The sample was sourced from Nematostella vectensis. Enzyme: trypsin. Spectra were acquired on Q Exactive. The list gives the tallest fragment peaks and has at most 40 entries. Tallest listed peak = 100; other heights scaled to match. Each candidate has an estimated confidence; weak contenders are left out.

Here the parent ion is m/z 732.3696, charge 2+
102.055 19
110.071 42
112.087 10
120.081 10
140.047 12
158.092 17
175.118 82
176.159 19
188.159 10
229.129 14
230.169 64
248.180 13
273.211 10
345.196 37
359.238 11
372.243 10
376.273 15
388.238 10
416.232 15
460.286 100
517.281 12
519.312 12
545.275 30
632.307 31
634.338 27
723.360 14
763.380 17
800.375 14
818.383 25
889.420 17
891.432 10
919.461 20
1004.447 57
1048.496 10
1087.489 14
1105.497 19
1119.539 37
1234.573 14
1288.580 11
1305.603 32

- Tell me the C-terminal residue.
  Arginine, symbol R.

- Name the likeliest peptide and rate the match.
  [TMT6plex]-DAQ[Deamidated]SWADTLAR
Estimated confidence: 0.99

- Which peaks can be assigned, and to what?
  R-17 immonium at 112.087; y1-17 at 158.092; y1 at 175.118; y2-17 at 229.129; intact tag at 230.169; b1 at 345.196; y3 at 359.238; a2 at 388.238; b2 at 416.232; y4 at 460.286; a3 at 517.281; b3 at 545.275; b4 at 632.307; precursor-18(2+) at 723.360; b5-18 at 800.375; b5 at 818.383; b6 at 889.420; y8 at 919.461; b7 at 1004.447; y9 at 1048.496; b8-18 at 1087.489; b8 at 1105.497; y10 at 1119.539

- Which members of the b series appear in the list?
  b1, b2, b3, b4, b5, b6, b7 and b8.

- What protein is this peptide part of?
  SCP domain-containing protein (NEMVEDRAFT_v1g79411, A7RF72), residues 33 to 43 (other genes whose proteins hold it: 1).